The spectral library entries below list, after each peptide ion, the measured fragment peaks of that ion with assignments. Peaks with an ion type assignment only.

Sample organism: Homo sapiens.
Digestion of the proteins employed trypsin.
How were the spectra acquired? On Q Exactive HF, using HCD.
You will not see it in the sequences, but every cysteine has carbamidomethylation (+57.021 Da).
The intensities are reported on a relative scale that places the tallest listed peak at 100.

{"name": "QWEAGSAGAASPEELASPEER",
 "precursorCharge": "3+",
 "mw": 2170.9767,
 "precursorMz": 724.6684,
 "ms2": [[101.07, 18, "a(1)+"], [175.12, 32, "y(1)+"], [304.16, 27, "y(2)+"], [356.15, 62, "PEE internal"], [530.26, 57, "y(4)+"], [578.78, 29, "y(10)++"], [579.28, 31, "y(10)++ isotope"], [617.29, 98, "y(5)+"], [688.33, 100, "y(6)+"], [787.34, 23, "b(8)+"], [801.42, 54, "y(7)+"], [930.45, 49, "y(8)+"], [1016.46, 19, "b(11)+"], [1059.51, 24, "y(9)+"], [1156.54, 94, "y(10)+"]]}
Match confidence: confident

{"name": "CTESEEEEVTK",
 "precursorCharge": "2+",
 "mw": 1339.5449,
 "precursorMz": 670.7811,
 "ms2": [[129.10, 76, "y(1)-H2O+"], [133.04, 61, "a(1)+"], [147.11, 40, "y(1)+"], [234.09, 94, "a(2)+"], [244.08, 60, "b(2)-H2O+"], [248.16, 74, "y(2)+"], [262.09, 76, "b(2)+"], [347.23, 47, "y(3)+"], [605.31, 30, "y(5)+"], [863.40, 45, "y(7)+"], [950.44, 84, "y(8)+"], [1079.47, 100, "y(9)+"]]}
Match confidence: confident